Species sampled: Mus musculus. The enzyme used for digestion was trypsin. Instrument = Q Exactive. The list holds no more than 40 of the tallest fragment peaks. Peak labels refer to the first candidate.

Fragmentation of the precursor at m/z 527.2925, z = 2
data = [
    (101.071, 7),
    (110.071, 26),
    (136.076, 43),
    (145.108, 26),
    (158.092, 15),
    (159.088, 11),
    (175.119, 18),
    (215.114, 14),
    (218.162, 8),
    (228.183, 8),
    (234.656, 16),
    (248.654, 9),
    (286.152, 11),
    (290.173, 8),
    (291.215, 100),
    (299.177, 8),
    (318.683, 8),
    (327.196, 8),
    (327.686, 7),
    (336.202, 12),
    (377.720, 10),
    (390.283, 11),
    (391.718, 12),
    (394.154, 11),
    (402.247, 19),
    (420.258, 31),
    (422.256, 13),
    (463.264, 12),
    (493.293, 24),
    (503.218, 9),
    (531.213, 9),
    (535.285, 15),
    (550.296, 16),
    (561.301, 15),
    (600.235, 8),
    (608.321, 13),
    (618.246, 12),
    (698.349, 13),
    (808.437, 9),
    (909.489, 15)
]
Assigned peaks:
  291.215 y1
  422.256 y2
  493.293 y3
  608.321 y4
  808.437 y6
  561.301 b4
  218.162 a1
  145.108 whole tag
Candidate: [iTRAQ4plex]-TTVDAMK[iTRAQ4plex], 0.90
Mods: an iTRAQ 4-plex tag on the N-terminus and an iTRAQ 4-plex tag on K7; Formula: C39[13C]6H80N10[15N]2O14S; Monoisotopic mass: 1052.5780 Da; Explained intensity: 32%; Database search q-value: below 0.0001; Source protein: Charged multivesicular body protein 5 (Chmp5, Q9D7S9); Protein positions: 104-110; Observed mass: 1052.570 Da